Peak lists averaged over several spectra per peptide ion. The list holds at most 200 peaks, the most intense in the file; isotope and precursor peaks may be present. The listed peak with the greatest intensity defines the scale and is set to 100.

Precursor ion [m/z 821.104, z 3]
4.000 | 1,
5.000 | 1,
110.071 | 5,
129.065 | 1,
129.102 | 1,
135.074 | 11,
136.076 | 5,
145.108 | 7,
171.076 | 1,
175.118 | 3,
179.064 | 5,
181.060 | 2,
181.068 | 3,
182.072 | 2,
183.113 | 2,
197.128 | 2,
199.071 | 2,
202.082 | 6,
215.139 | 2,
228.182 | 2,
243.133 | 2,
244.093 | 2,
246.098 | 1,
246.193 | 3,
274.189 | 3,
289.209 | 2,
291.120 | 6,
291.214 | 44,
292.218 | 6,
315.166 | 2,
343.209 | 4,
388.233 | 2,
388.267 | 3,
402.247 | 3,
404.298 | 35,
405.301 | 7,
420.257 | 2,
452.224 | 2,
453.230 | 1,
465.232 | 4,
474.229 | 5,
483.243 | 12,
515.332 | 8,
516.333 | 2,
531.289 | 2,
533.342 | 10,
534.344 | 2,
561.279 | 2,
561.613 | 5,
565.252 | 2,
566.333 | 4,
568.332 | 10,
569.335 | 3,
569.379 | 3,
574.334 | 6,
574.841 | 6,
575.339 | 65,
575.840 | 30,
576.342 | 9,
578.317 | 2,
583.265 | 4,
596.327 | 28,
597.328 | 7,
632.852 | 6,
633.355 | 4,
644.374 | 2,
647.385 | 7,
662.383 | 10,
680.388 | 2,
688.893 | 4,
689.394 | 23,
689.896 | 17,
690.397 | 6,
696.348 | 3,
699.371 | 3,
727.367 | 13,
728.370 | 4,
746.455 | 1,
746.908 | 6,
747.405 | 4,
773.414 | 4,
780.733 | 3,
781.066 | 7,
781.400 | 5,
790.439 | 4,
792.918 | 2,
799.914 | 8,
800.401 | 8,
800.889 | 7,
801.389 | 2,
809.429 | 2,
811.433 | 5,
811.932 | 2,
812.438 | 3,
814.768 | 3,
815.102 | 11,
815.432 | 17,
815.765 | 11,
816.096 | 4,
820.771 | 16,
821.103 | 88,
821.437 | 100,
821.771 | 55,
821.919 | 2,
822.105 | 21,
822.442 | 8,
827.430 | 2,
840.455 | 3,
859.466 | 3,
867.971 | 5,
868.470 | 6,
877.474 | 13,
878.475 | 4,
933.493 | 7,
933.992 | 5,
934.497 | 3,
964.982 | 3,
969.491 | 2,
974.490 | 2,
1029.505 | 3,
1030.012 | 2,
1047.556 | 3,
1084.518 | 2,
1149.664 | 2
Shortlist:
1. (itraq4)-HSNLMLEDLDK(itraq4)SQEEIK(itraq4)	0.99
Molecular formula: C97[13C]9H177N26[15N]3O35S
Bonds covered: 14 of 16
Order not fixed by the main ion series: H1-N3
Peak annotations:
y(1)	291.214
y(2)	404.298
y(3)	533.342
y(4)	662.383
y(5)	790.439
y(6)	877.474
y(7)	1149.664
y(7)++	575.339
y(8)++	632.852
y(9)++	689.394
y(10)++	746.908
y(11)++	811.433
y(12)++	867.971
y(13)++	933.493
b(3)	483.243
b(4)	596.327
b(5)	727.367
b(6)	840.455
b(7)	969.491
b(8)	1084.518
b(11)++	792.918
b(14)++	964.982
b(15)++	1029.505
y(1)-NH3	274.189
y(3)-H2O	515.332
y(4)-H2O	644.374
y(5)-NH3	773.414
y(6)-H2O	859.466
y(7)-H2O++	566.333
y(9)-H2O++	680.388
b(3)-H2O	465.232
b(4)-H2O	578.317
b(12)-H2O++	827.430
a(4)	568.332
a(5)	699.371
p-H2O+++	815.102
p+++	821.103
internal SN	202.082
internal LE-CO	215.139
internal LE	243.133
internal SNL	315.166
internal DK(itraq4)	388.233
Imm-H	110.071
cleaved tag	145.108
y(1) 13C	292.218
y(2) 13C	405.301
y(3)-H2O 13C	516.333
y(3) 13C	534.344
a(4) 13C	569.335
y(7)++ 13C	575.840
y(7)++ 13C2	576.342
b(4) 13C	597.328
y(8)++ 13C	633.355
y(9)++ 13C	689.896
y(9)++ 13C2	690.397
b(5) 13C	728.370
y(10)++ 13C	747.405
y(11)++ 13C	811.932
y(11)++ 13C2	812.438
p-H2O+++ 13C	815.432
p-H2O+++ 13C2	815.765
p-H2O+++ 13C3	816.096
p+++ 13C	821.437
p+++ 13C2	821.771
p+++ 13C3	822.105
y(12)++ 13C	868.470
y(6) 13C	878.475
y(13)++ 13C	933.992
y(13)++ 13C2	934.497
b(15)++ 13C	1030.012

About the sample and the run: The analysed material came from Plasmodium falciparum. For these spectra the fragmentation method was HCD.